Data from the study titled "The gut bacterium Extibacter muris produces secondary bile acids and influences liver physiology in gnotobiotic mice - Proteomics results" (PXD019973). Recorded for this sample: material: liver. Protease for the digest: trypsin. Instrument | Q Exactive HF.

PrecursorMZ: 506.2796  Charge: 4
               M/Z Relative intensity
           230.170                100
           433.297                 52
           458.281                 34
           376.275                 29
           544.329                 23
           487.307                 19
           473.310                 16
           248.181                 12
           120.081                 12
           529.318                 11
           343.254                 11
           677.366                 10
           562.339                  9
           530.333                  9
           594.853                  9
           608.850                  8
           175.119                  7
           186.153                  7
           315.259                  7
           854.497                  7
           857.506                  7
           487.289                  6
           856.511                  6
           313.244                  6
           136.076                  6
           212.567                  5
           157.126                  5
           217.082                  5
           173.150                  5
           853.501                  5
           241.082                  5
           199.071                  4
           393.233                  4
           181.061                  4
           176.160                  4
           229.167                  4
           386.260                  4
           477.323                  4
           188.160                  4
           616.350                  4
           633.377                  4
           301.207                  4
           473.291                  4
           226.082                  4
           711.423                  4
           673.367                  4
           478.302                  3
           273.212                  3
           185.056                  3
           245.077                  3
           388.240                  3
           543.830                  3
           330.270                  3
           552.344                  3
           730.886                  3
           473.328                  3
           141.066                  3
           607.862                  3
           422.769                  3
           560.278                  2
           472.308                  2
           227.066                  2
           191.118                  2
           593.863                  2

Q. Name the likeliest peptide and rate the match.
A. [+229.1629]-IDASK[+229.1629]NEEDEGK[+229.1629]
Estimated probability: 99%

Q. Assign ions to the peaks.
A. 376.275 = y1, 433.297 = y2, 562.339 = y3, 677.366 = y4, 343.254 = b1, 458.281 = b2, 529.318 = b3, 616.350 = b4, 487.307 = b5(2+), 544.329 = b6(2+), 608.850 = b7(2+), 673.367 = b8(2+), 730.886 = b9(2+), 478.302 = b5-H2O(2+), 315.259 = a1, 217.082 = ED-CO internal, 227.066 = ED-H2O internal, 245.077 = ED internal, 472.308 = K[+229.1629]N internal, 230.170 = cleaved tag

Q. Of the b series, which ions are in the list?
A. b1, b2, b3, b4, b5, b6, b7, b8 and b9.

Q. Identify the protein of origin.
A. Heterogeneous nuclear ribonucleoprotein D (Hnrnpd, G3X9W0), residues 68 to 79.